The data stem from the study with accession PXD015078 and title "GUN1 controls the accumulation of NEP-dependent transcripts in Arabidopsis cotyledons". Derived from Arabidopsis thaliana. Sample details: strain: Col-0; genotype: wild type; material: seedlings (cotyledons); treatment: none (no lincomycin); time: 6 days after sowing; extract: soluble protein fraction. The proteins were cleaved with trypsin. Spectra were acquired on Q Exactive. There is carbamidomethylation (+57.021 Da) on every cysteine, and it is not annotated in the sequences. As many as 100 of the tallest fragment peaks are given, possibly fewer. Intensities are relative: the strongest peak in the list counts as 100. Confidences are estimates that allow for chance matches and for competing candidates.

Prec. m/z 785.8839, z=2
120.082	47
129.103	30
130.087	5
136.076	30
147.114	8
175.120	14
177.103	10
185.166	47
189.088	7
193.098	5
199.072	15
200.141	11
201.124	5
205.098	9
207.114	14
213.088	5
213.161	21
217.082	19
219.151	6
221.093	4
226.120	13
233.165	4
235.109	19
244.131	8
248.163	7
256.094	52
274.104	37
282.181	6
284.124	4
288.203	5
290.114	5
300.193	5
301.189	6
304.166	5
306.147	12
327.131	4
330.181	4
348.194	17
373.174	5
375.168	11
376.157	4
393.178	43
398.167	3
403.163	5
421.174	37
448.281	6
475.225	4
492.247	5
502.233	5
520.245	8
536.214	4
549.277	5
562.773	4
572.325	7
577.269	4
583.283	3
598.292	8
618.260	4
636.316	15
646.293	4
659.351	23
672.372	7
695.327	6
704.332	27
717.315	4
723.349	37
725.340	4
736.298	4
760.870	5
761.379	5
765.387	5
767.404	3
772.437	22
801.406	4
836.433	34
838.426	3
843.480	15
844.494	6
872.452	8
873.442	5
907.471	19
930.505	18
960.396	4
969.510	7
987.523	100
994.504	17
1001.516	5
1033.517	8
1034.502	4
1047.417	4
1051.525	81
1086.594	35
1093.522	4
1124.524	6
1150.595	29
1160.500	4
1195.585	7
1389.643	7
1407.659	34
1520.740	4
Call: DTGFVGSALSSNM[Oxidation]IR - 0.99
Formula: C65H107N19O24S
Monoisotopic mass: 1569.7457 Da
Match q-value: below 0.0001
Fragment assignments: immonium F 120.08, y1+ 175.12, a2+ 189.09, b2-H2O+ 199.07, b2+ 217.08, internal VGS-H2O 226.12, internal VGS 244.13, b3-H2O+ 256.09, b3+ 274.10, y2+ 288.20, internal GFV 304.17, internal TGF 306.15, a4+ 393.18, b4-H2O+ 403.16, b4+ 421.17, a5+ 492.25, b5-H2O+ 502.23, b5+ 520.25, b6+ 577.27, y5+ 636.32, y6-CH4SO+ 659.35, y6+ 723.35, y7-CH4SO+ 772.44, y7+ 836.43, y8+ 907.47, y9-CH4SO+ 930.51, y10-CH4SO+ 987.52, y9+ 994.50, y10-H2O+ 1033.52, y10-NH3+ 1034.50, y10+ 1051.53, y11-CH4SO+ 1086.59, y11+ 1150.60